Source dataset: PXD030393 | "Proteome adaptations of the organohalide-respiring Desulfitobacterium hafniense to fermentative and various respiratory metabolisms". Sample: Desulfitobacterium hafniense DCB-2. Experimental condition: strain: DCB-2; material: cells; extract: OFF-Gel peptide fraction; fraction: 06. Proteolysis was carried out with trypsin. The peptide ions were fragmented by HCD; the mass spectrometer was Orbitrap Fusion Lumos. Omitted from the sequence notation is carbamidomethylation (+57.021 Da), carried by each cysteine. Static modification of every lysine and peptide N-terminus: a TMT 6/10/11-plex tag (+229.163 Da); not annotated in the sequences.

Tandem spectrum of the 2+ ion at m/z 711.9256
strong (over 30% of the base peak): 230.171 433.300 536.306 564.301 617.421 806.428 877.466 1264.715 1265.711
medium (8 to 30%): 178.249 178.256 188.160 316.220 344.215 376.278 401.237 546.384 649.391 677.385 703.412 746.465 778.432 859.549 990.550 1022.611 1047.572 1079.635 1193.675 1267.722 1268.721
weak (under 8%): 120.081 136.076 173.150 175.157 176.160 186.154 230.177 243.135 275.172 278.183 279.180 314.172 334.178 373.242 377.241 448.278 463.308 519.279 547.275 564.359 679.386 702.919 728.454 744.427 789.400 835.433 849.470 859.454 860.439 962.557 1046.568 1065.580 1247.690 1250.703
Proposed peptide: NGYLEALGK (confident, 99%)
Modifications: only the fixed ones
Molecular formula: C59[13C]8H109N13[15N]2O18
Monoisotopic mass: 1421.8284 Da
Species: Desulfitobacterium hafniense
Residues whose order the peaks leave open: none
Peak labels:
m/z 376.278: y1
m/z 433.300: y2
m/z 546.384: y3
m/z 617.421: y4
m/z 746.465: y5
m/z 859.549: y6
m/z 1022.611: y7
m/z 1079.635: y8
m/z 344.215: b1
m/z 401.237: b2
m/z 564.301: b3
m/z 677.385: b4
m/z 806.428: b5
m/z 877.466: b6
m/z 990.550: b7
m/z 1047.572: b8
m/z 728.454: y5-H2O
m/z 547.275: b3-NH3
m/z 789.400: b5-NH3
m/z 859.454: b6-H2O
m/z 860.439: b6-NH3
m/z 316.220: a1
m/z 373.242: a2
m/z 536.306: a3
m/z 649.391: a4
m/z 778.432: a5
m/z 849.470: a6
m/z 962.557: a7
m/z 702.919: parent-H2O++
m/z 703.412: parent-NH3++
m/z 243.135: int LE
m/z 314.172: int LEA
m/z 334.178: int GYL
m/z 136.076: Imm-Y
m/z 230.171: whole tag